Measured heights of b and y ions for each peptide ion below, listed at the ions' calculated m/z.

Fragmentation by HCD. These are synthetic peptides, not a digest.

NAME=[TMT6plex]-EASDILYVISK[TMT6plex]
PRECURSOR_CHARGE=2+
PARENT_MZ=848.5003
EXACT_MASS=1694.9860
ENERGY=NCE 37
#ProductMz,Relative,annotation
359.21,33,b1
376.28,27,y1
430.25,19,b2
463.31,54,y2
517.28,10,b3
576.39,42,y3
632.31,100,b4
675.46,28,y4
745.39,48,b5
838.52,29,y5
858.48,53,b6
951.61,19,y6
1021.54,39,b7
1064.69,14,y7
1120.61,26,b8
1179.72,4,y8
1233.69,10,b9
1266.75,5,y9
1320.72,2,b10
1337.79,6,y10

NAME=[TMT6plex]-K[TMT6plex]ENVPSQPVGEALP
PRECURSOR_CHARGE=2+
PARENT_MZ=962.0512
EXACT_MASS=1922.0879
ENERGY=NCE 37
#ProductMz,Relative,annotation
116.07,8,y1
229.15,3,y2
587.43,9,b1
621.37,100,b7^2
669.89,12,b8^2
716.47,7,b2
719.43,28,b9^2
747.94,22,b10^2
812.46,42,b11^2
830.51,26,b3
847.98,13,b12^2
904.52,1,b13^2
929.58,40,b4
1113.67,8,b6
1241.73,27,b7

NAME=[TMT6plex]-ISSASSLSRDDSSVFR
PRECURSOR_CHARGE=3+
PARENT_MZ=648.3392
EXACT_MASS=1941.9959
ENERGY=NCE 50
#ProductMz,Relative,annotation
175.12,100,y1
322.19,17,y2
343.25,36,b1
421.26,8,y3
430.29,29,b2
508.29,7,y4
517.32,48,b3
559.82,1,b9^2
588.36,36,b4
595.32,50,y5
617.34,3,b10^2
674.85,13,b11^2
675.39,31,b5
710.35,20,y6
718.36,2,b12^2
762.42,17,b6
825.37,9,y7
875.50,3,b7
962.54,2,b8

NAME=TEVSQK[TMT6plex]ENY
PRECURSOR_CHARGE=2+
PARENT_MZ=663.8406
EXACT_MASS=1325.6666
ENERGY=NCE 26
#ProductMz,Relative,annotation
182.08,4,y1
231.10,92,b2
296.12,11,y2
330.17,25,b3
417.20,7,b4
499.26,8,y6^2
516.28,6,b7^2
548.80,13,y7^2
782.42,30,y4
902.51,21,b6
910.48,21,y5
997.52,100,y6
1031.56,21,b7
1096.58,39,y7

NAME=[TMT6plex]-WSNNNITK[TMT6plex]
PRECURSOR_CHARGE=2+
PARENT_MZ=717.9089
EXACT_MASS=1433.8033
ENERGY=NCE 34
#ProductMz,Relative,annotation
376.28,88,y1
416.25,97,b1
477.32,100,y2
503.28,31,b2
590.41,28,y3
617.32,25,b3
704.45,30,y4
731.37,25,b4
818.49,26,y5
845.41,45,b5
932.54,29,y6
958.49,37,b6
1019.57,78,y7
1059.54,22,b7

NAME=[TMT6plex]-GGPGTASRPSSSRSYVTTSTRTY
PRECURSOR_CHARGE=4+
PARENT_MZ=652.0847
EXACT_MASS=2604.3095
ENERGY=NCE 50
#ProductMz,Relative,annotation
182.08,32,y1
283.13,20,y2
287.19,30,b1
344.21,100,b2
439.23,7,y3
441.27,6,b3
457.26,18,b8^2
476.59,7,b13^3
498.29,61,b4
505.60,4,b14^3
540.28,9,y4
549.30,5,b10^2
559.96,4,b15^3
592.81,5,b11^2
599.34,50,b5
627.31,25,y5
636.33,12,b12^2
660.34,3,b18^3
670.37,21,b6
689.35,4,b19^3
703.35,4,y19^3
711.35,5,y12^2
714.38,5,b13^2
728.36,22,y6
754.87,3,y13^2
757.40,10,b7
798.39,3,y14^2
829.41,31,y7
846.91,8,y15^2
928.47,13,y8
1091.54,6,y9
1178.57,4,y10

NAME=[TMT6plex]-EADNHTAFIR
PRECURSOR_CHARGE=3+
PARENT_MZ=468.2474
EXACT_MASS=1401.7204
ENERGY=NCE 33
#ProductMz,Relative,annotation
175.12,40,y1
288.20,8,y2
359.21,10,b1
372.71,11,y6^2
398.69,22,b5^2
429.73,8,y7^2
430.25,14,b2
435.27,23,y3
449.22,16,b6^2
484.74,8,b7^2
506.31,81,y4
545.28,100,b3
607.36,97,y5
614.81,3,b9^2
659.32,95,b4
744.42,4,y6

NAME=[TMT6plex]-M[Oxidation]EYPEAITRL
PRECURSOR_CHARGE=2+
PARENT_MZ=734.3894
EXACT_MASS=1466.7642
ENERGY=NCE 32
#ProductMz,Relative,annotation
288.20,11,y2
377.21,31,b1
389.25,16,y3
502.33,9,y4
506.25,38,b2
573.37,100,y5
668.84,49,b9^2
669.31,58,b3
799.47,84,y7
895.41,44,b5
962.53,58,y8
966.44,38,b6
1079.53,20,b7
1091.57,42,y9